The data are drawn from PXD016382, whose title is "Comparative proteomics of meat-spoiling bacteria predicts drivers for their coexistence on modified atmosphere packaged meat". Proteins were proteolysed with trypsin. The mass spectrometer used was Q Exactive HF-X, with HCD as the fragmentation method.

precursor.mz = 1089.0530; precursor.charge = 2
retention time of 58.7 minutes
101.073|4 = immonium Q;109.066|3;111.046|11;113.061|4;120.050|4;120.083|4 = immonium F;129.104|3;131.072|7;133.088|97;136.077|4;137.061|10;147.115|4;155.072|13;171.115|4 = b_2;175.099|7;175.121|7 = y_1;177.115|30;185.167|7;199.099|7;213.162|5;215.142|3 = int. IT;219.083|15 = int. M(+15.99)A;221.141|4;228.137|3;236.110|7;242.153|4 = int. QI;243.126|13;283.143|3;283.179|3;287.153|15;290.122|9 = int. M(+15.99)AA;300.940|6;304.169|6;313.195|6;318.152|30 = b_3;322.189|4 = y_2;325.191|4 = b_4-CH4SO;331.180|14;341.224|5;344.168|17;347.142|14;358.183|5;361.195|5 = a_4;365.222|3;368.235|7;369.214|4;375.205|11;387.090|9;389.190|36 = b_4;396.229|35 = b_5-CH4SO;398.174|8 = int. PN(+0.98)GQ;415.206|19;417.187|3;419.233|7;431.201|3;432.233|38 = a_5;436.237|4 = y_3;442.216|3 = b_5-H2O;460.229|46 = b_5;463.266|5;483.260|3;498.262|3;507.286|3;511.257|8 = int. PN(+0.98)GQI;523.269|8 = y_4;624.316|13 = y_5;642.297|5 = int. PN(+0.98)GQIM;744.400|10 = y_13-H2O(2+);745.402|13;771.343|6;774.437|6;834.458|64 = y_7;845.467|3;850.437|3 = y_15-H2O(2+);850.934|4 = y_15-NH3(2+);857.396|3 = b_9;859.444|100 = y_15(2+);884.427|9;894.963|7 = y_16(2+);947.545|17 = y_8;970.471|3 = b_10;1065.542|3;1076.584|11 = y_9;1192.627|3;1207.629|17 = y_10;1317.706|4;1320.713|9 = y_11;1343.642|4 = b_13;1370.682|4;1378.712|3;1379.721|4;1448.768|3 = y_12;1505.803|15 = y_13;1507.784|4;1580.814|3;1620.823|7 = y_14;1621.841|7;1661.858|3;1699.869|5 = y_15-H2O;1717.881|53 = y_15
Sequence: GLM(+15.99)AAPN(+0.98)GQIMELPITSNFR
Estimated confidence: 99%
Mods: oxidation on M3 and deamidation on N7; Error: +11.8 ppm; Bonds covered: 17 of 19; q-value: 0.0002; Observed mass: 2176.091 Da; Order not fixed by the main ion series: G1-L2, P14-I15